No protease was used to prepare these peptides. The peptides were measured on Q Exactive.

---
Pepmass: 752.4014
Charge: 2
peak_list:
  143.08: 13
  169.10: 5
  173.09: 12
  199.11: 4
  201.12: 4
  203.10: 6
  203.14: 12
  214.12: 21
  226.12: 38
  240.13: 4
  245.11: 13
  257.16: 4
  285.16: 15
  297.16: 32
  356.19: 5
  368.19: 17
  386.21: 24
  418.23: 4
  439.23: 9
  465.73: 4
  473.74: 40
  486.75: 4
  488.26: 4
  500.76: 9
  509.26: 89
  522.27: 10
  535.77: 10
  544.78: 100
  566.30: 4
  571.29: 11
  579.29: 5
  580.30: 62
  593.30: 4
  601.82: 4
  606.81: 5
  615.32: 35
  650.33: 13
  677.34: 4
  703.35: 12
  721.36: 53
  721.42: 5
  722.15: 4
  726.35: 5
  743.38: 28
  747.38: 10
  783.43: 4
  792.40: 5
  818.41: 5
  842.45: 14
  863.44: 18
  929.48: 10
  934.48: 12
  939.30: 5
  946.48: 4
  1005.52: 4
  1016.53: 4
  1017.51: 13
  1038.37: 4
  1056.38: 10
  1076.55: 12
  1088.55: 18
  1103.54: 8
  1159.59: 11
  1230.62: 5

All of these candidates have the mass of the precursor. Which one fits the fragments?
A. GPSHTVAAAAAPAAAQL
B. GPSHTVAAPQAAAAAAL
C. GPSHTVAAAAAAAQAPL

The answer is GPSHTVAAPQAAAAAAL, option B. The matched b and y ions number 7 for A, 15 for B and 9 for C.

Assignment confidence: confident
Fragment annotation: int AA 143.08; int AP 169.10; int TV 201.12; y2 203.14; a3 214.12; int PQ 226.12; int AAP 240.13; int AAAA 285.16; int APQ 297.16; int AAPQ 368.19; int PQAAA 439.23; b10++ 473.74; b11++ 509.26; int PSHTV 522.27; b12-H2O++ 535.77; b12++ 544.78; b13-H2O++ 571.29; b6 579.29; b13++ 580.30; int PSHTVA 593.30; b14-H2O++ 606.81; b7 650.33; b8-H2O 703.35; b8 721.36; y9 783.43; b9 818.41; b10 946.48; b11 1017.51; b12 1088.55; b13 1159.59; b14 1230.62